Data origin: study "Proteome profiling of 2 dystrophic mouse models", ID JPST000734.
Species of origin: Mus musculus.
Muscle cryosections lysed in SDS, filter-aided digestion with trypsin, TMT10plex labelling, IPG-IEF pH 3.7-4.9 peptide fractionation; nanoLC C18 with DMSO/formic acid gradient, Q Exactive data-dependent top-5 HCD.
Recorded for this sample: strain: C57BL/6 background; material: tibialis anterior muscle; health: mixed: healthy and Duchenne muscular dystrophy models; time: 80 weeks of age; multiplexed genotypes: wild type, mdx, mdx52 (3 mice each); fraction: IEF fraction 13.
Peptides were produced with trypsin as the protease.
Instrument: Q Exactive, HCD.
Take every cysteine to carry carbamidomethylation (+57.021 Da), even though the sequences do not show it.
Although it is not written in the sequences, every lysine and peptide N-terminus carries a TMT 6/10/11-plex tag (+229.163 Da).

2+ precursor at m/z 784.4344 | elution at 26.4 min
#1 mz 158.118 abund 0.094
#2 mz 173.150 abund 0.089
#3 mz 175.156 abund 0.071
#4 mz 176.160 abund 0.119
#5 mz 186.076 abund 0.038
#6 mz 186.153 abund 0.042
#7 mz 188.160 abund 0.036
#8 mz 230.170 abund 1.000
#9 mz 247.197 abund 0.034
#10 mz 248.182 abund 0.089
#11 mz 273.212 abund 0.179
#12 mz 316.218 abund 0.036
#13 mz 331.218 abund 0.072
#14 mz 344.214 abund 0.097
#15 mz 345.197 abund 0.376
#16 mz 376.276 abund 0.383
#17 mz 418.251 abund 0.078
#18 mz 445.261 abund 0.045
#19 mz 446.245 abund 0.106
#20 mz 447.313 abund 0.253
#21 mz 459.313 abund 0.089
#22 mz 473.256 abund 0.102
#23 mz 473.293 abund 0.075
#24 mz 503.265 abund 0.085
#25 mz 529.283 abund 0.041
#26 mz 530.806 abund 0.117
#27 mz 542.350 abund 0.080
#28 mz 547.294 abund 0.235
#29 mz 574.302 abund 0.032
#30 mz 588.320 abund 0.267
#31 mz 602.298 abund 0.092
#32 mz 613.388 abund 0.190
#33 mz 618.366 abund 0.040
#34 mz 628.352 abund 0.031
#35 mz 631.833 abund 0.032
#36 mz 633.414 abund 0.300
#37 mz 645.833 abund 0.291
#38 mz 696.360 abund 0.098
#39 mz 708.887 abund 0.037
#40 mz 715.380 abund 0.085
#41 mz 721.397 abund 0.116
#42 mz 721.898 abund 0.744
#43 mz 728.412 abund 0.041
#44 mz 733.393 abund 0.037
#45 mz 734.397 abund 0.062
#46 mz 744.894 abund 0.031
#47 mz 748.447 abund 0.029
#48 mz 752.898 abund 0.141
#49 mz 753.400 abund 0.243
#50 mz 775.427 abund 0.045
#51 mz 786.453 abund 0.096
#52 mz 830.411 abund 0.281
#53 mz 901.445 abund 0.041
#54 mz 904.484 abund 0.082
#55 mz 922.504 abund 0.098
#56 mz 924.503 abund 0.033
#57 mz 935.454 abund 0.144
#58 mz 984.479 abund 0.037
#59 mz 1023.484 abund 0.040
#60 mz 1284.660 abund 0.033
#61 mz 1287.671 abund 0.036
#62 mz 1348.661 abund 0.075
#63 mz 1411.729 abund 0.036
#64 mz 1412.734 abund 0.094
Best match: DTTVSSDSVAK
ID confidence: secure, 99%
Alternative assignments: n/a
Modifications: only the fixed ones
Precursor error: +2.3 ppm
Explained intensity: 40%
Bonds covered: 9 of 10
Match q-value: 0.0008
Organism: Mus musculus
Order not fixed by the main ion series: S8-V9
Matched peaks: 230.170 [tag ion], 345.197 [b1], 376.276 [y1], 418.251 [a2], 446.245 [b2], 447.313 [y2], 529.283 [b3-H2O], 547.294 [b3], 628.352 [b4-H2O], 633.414 [y4], 715.380 [b5-H2O], 733.393 [b5], 748.447 [y5], 775.427 [precursor-H2O²⁺], 922.504 [y7], 935.454 [b7]